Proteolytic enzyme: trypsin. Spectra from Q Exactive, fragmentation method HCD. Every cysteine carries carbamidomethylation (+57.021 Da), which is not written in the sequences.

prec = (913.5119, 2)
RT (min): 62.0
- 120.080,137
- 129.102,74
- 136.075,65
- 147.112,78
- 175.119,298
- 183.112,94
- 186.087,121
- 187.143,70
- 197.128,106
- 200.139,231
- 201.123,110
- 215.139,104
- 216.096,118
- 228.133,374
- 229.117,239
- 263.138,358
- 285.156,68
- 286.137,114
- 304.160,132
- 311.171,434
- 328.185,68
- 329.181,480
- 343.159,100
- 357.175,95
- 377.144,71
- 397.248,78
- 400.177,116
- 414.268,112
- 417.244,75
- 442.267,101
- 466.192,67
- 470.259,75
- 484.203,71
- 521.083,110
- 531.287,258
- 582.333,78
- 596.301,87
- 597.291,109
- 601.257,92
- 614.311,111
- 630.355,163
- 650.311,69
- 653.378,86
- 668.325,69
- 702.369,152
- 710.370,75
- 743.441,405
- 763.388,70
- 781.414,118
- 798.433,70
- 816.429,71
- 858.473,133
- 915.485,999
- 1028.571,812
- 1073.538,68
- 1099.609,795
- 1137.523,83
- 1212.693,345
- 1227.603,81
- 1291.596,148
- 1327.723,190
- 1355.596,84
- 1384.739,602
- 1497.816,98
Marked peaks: 175.119 -> y1 | 187.143 -> a2 | 197.128 -> b2-H2O | 200.139 -> NL-CO internal | 201.123 -> DL-CO internal | 215.139 -> b2 | 216.096 -> TN internal | 228.133 -> NL internal | 229.117 -> DL internal | 285.156 -> NLG internal | 286.137 -> LGD internal | 304.160 -> y2 | 311.171 -> b3-H2O | 328.185 -> DIV internal | 329.181 -> b3 | 357.175 -> NIE internal | 414.268 -> a4 | 417.244 -> y3 | 442.267 -> b4 | 531.287 -> y4 | 596.301 -> b6-H2O | 597.291 -> b6-NH3 | 614.311 -> b6 | 630.355 -> y5 | 710.370 -> b7-NH3 | 743.441 -> y6 | 781.414 -> b8-NH3 | 798.433 -> b8 | 858.473 -> y7 | 915.485 -> y8 | 1028.571 -> y9 | 1099.609 -> y10 | 1212.693 -> y11 | 1327.723 -> y12 | 1384.739 -> y13 | 1497.816 -> y14
Proposed sequence: LTNLGDLALGDIVNIER
Match confidence: 0.90
Error: +8.1 ppm
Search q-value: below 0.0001
Measured neutral mass: 1825.009 Da
Residues whose order the peaks leave open: L1-T2